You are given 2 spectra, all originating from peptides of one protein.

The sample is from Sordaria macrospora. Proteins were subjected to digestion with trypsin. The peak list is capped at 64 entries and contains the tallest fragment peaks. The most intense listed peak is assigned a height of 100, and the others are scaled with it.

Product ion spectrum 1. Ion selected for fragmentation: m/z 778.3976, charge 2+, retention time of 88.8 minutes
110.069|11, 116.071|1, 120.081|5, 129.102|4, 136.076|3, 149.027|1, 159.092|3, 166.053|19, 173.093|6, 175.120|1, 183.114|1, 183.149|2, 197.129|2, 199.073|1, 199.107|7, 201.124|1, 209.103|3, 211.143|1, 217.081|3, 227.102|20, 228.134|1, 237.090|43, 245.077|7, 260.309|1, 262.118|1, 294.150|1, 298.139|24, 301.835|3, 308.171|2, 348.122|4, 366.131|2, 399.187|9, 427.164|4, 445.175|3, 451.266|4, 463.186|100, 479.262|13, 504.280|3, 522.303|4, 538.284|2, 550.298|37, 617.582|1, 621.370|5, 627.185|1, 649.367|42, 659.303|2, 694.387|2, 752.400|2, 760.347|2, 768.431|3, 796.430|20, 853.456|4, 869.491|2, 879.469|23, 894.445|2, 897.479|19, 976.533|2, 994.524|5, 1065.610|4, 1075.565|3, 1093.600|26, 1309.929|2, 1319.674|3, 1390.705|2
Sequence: DLLHAVFTPVPEAM(+15.99)
Certainty: 0.99
Annotated peaks: 110.069 imm(H), 120.081 imm(F), 166.053 y1, 173.093 y2-CH4SO, 197.129 internal PV, 199.107 internal TP, 201.124 a2, 209.103 internal HA, 227.102 internal PE, 237.090 y2, 298.139 internal PEA, 308.171 internal HAV, 348.122 y3-H2O, 366.131 y3, 399.187 y4-CH4SO, 445.175 y4-H2O, 451.266 a4, 463.186 y4, 479.262 b4, 522.303 a5, 550.298 b5, 621.370 a6, 649.367 b6, 659.303 y6, 760.347 y7, 796.430 b7, 869.491 a8, 879.469 b8-H2O, 897.479 b8, 976.533 b9-H2O, 994.524 b9, 1065.610 a10, 1093.600 b10, 1319.674 b12

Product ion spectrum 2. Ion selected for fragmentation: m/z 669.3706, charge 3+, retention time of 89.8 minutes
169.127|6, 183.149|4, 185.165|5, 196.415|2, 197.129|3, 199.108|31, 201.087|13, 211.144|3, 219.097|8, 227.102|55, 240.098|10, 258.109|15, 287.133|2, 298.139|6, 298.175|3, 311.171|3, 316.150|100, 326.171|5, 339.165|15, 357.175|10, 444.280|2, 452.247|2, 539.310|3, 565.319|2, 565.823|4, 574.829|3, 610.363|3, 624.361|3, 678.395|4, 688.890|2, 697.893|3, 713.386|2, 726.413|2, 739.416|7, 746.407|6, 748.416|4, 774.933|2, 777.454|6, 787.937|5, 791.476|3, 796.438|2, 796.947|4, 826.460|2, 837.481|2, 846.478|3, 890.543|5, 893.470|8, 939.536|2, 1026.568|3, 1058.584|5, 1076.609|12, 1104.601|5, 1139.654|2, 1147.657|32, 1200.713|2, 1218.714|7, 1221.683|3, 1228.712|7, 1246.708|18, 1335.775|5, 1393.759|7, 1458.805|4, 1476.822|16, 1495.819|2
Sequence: EQVIKDLLHAVFTPVPEA
Certainty: 0.99
Annotated peaks: 197.129 internal PV, 199.108 internal TP, 201.087 y2-H2O, 219.097 y2, 227.102 internal PE, 240.098 b2-H2O, 258.109 b2, 298.139 y3-H2O, 298.175 internal TPV, 316.150 y3, 326.171 internal VPE, 339.165 b3-H2O, 357.175 b3, 452.247 b4-H2O, 565.319 b10-H2O(2+), 565.823 b10-NH3(2+), 688.890 b12-NH3(2+), 713.386 b6, 739.416 b13-NH3(2+), 787.937 b14-NH3(2+), 796.438 b14(2+), 826.460 b7, 837.481 b15-NH3(2+), 939.536 b8, 1058.584 b9-H2O, 1076.609 b9, 1147.657 b10, 1218.714 a11, 1228.712 b11-H2O, 1246.708 b11, 1393.759 b12, 1476.822 b13-H2O

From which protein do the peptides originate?
V-type proton ATPase subunit G (SMACR_08677, A0A8S8ZHG3).

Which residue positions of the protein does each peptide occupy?
EQVIKDLLHAVFTPVPEA (150-167), DLLHAVFTPVPEAM (155-168).

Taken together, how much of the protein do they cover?
Residues covered: 19; residues in the protein: 171; coverage: 11%.